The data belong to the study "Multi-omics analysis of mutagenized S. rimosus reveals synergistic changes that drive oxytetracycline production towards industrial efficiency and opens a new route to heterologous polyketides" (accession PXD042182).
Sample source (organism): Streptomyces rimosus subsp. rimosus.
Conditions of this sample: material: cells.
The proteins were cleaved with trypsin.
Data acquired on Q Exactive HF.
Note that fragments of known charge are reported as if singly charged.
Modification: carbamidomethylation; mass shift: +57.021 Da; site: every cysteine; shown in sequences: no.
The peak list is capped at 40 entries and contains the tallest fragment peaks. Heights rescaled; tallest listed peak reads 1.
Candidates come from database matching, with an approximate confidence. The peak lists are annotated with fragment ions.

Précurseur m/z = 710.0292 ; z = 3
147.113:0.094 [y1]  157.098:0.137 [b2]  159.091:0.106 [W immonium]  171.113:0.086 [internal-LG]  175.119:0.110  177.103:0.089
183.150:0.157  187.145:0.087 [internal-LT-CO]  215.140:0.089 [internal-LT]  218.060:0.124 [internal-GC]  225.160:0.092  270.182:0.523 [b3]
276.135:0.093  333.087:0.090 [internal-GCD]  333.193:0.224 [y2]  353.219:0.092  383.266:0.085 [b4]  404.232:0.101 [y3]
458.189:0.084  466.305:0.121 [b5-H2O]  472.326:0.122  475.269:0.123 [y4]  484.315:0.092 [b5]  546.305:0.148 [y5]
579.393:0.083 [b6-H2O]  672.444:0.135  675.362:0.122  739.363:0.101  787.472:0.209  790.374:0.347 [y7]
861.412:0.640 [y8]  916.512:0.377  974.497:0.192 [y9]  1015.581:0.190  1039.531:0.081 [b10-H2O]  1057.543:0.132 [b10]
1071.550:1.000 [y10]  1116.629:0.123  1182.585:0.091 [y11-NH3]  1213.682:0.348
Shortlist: {"GVLLTLGCDQPLADEAAAWK": "very high"}
Modifications: only the fixed ones; Calculated mass: 2127.0670 Da; Precursor mass error: -0.6 ppm; Share of listed intensity explained: 66%; Cleavages seen: 13 of 19; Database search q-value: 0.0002; Taxon: Streptomyces rimosus; Residues the ladder does not order: G1-V2, L6-Q10, D14-E15